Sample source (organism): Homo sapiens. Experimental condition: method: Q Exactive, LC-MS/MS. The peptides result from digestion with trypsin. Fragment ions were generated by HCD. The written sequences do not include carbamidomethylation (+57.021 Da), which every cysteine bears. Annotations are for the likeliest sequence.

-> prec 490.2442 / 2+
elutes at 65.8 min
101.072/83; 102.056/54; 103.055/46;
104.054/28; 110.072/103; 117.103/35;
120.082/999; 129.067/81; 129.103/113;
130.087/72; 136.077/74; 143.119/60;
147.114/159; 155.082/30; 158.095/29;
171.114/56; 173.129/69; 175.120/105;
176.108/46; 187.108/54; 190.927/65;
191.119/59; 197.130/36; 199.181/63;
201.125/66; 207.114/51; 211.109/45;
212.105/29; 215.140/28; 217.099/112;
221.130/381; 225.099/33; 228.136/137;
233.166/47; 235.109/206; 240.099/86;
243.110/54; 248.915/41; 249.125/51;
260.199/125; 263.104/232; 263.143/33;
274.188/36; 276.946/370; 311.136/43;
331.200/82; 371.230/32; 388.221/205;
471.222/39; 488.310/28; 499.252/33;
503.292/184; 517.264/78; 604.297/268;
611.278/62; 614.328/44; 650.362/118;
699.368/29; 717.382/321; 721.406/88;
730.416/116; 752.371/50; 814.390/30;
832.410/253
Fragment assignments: 147.114 (y1 +K), 331.200 (y3 +PS), 388.221 (y4 +G), 517.264 (y5 +E), 604.297 (y6 +S), 717.382 (y7 +L), 832.410 (y8 +D), 263.104 (b2 +FD), 129.103 (y1-H2O), 130.087 (y1-NH3), 499.252 (y5-H2O), 699.368 (y7-H2O), 235.109 (a2), 155.082 (internal-GP), 173.129 (internal-LS-CO), 201.125 (internal-LS), 102.056 (imm(E)), 120.082 (imm(F))
Assignment: FDLSEGPSK (confidence 0.99)
PTMs: none
Elemental formula: C43H66N10O16
Calculated mass: 978.4658 Da
Mass error: +8.2 ppm
Intensity explained: 48%
Backbone bonds with an ion: 7 of 8
Source protein: F-BAR domain only protein 2 (FCHO2, Q0JRZ9)
Precursor neutral mass: 978.474 Da
Residues whose order the peaks leave open: P7-S8